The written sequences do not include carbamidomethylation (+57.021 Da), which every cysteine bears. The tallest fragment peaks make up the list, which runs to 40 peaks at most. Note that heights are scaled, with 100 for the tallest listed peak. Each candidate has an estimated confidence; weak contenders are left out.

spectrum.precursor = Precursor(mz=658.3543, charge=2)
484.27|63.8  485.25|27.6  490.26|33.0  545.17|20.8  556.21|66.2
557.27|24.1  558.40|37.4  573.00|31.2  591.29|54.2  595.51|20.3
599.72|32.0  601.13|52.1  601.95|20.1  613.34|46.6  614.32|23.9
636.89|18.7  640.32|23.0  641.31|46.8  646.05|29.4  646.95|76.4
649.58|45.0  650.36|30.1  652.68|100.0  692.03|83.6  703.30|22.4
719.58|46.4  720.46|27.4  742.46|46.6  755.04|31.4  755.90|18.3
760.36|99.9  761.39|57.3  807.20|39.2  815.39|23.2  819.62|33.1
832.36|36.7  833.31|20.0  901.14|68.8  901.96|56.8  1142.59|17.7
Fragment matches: 484.27 y4, 613.34 y5, 760.36 y6, 558.40 y9^2, 556.21 b5, 703.30 b6, 832.36 b7, 815.39 b7-NH3, 649.58 parent-H2O^2, 485.25 y4 M+1, 557.27 b5 M+1, 614.32 y5 M+1, 761.39 y6 M+1, 833.31 b7 M+1
Rank 1: AEQNLFEPIVR
Estimated probability: 80%
Lower-ranked matches: none

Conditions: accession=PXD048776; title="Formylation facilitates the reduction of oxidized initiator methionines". Organism: Escherichia coli. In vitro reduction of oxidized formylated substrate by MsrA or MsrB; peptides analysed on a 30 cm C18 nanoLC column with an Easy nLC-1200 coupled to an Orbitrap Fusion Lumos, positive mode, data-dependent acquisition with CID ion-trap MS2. Conditions of this sample: method: C18 nanoLC, Orbitrap Fusion Lumos, positive mode, DDA CID. The proteins had been digested by trypsin. Fragmentation by CID. Fragment m/z values are accurate only to about 0.5.